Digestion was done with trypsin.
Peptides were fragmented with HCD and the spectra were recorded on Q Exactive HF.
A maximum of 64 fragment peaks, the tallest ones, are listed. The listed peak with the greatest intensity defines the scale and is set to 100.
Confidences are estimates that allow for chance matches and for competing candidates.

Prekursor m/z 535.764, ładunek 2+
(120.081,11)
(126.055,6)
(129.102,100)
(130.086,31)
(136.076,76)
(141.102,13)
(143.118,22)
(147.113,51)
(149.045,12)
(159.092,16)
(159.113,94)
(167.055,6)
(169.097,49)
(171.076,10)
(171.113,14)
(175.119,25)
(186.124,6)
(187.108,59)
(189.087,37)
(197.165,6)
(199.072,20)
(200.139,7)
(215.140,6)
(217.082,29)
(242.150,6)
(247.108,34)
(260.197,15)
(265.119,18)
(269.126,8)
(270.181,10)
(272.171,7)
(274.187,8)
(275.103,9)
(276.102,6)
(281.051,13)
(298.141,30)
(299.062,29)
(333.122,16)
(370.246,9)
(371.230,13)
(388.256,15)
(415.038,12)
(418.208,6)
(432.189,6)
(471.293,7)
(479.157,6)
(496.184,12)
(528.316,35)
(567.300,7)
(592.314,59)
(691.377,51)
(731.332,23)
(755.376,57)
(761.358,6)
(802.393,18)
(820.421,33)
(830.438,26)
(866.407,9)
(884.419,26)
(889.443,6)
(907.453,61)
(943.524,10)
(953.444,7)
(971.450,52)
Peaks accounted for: 129.10 (y1-H2O); 130.09 (y1-NH3); 136.08 (Y immonium); 147.11 (y1); 159.11 (a2); 169.10 (b2-H2O); 187.11 (b2); 189.09 (int(SE-CO)); 199.07 (int(SE-H2O)); 217.08 (int(SE)); 242.15 (int(QL)); 260.20 (y2); 276.10 (int(M(+15.99)Q)); 298.14 (b3-H2O); 333.12 (int(GM(+15.99)Q)); 370.25 (y3-H2O); 371.23 (y3-NH3); 388.26 (y3); 471.29 (y4-CH4SO); 496.18 (int(YGM(+15.99)Q)); 528.32 (y5-CH4SO); 592.31 (y5); 691.38 (y6-CH4SO); 755.38 (y6); 820.42 (y7-CH4SO); 866.41 (y7-H2O); 884.42 (y7); 907.45 (y8-CH4SO); 953.44 (y8-H2O); 971.45 (y8)
Peptide: VSEYGM(+15.99)QLK (99%)
PTMs: oxidation on M6; Formula: C46H75N11O16S; Monoisotopic mass: 1069.5114 Da; Explained intensity: 72%; Bond coverage: 7 of 8; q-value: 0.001